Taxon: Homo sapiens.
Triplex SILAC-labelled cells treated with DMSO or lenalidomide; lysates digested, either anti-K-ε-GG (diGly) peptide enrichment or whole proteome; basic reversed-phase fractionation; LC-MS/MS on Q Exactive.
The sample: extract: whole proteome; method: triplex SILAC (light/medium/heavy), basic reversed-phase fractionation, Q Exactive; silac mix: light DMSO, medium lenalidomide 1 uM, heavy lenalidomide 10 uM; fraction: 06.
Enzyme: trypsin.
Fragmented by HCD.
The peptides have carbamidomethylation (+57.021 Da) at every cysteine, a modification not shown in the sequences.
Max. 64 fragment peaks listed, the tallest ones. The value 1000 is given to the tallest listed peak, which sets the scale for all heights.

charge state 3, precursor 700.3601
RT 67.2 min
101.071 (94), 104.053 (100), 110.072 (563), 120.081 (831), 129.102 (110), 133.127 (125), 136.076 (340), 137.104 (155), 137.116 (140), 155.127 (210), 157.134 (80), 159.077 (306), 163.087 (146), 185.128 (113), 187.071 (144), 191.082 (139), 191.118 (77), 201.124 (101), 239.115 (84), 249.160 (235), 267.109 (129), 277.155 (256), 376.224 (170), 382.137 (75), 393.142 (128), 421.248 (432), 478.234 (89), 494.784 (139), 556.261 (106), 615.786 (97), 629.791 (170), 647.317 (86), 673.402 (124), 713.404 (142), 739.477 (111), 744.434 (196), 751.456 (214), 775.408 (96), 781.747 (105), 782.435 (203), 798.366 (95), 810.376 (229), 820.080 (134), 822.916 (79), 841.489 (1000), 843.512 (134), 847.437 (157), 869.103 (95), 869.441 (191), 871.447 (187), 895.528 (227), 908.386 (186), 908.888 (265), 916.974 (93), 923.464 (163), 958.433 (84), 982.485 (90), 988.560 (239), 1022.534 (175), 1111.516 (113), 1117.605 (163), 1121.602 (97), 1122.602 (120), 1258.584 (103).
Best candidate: HEDLKDMLEFPAQELRK (prob. 0.90)
Mods: none | Elemental formula: C92H147N25O29S | Error: +3.2 ppm | Backbone bonds with an ion: 7 of 16 | Organism: Homo sapiens | Precursor neutral mass: 2098.058 Da | Order not shown by the fragments: H1-E2, L4-L8, Q13-K17
Fragment annotation: [(673.402, "y5"), (744.434, "y6"), (841.489, "y7"), (421.248, "y7^2"), (988.560, "y8"), (494.784, "y8^2"), (1117.605, "y9"), (916.974, "y15^2"), (267.109, "b2"), (382.137, "b3"), (1111.516, "b9"), (556.261, "b9^2"), (1258.584, "b10"), (629.791, "b10^2"), (129.102, "y1-H2O"), (239.115, "a2"), (101.071, "imm Q"), (104.053, "imm M"), (110.072, "imm H"), (120.081, "imm F")]